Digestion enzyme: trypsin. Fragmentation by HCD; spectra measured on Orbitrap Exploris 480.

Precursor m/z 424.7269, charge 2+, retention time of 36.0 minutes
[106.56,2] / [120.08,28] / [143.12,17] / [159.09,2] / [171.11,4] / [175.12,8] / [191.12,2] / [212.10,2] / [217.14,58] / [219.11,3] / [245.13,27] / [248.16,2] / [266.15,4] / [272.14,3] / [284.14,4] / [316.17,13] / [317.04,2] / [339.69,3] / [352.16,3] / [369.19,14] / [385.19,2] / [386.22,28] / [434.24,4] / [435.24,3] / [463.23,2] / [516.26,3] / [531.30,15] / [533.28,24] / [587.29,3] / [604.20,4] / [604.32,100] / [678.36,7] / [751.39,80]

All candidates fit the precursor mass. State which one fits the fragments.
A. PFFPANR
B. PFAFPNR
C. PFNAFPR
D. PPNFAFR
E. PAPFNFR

Answer: B
Ion matches (b and y): 4 for A, 8 for B, 4 for C, 2 for D and 3 for E.

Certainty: high
Fragment assignments: 604.32 = y5, 751.39 = y6, 217.14 = a2, 120.08 = F immonium, 386.22 = y3, 245.13 = b2, 533.28 = y4, 369.19 = y3-NH3, 316.17 = b3, 175.12 = y1, 516.26 = y4-NH3, 272.14 = y2-NH3, 219.11 = internal FA, 587.29 = y5-NH3, 463.23 = b4, 212.10 = internal PN, 191.12 = internal FA-CO